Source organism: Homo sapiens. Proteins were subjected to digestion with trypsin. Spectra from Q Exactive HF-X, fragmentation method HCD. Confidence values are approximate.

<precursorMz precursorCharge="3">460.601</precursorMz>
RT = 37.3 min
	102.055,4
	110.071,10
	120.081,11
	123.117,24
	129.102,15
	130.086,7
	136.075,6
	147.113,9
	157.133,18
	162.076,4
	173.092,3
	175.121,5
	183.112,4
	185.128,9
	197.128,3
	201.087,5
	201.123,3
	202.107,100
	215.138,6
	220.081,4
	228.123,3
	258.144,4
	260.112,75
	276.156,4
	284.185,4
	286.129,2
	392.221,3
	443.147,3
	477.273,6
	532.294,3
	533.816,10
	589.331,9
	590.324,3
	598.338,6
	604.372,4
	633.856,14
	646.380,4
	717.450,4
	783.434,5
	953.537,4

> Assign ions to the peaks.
[(147.113, "y1 +K"), (276.156, "y2 +E"), (646.380, "y5 +LKE"), (783.434, "y6 +H"), (392.221, "y6^2"), (953.537, "y8 +GL"), (477.273, "y8^2"), (533.816, "y9^2 +L"), (598.338, "y10^2 +E"), (633.856, "y11^2 +A"), (185.128, "b2 +LA"), (129.102, "y1-H2O"), (130.086, "y1-NH3"), (258.144, "y2-H2O"), (589.331, "y10-H2O^2"), (157.133, "a2"), (102.055, "Imm-E"), (110.071, "Imm-H")]

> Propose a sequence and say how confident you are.
* LAELGLHLKEEK 99%

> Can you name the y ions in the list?
y1, y2, y5, y6, y8, y9, y10 and y11.

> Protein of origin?
Calcium-binding and coiled-coil domain-containing protein 1 (CALCOCO1, Q9P1Z2), residues 394 to 405.

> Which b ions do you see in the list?
b2.

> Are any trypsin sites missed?
Count: 1. Location: after K9.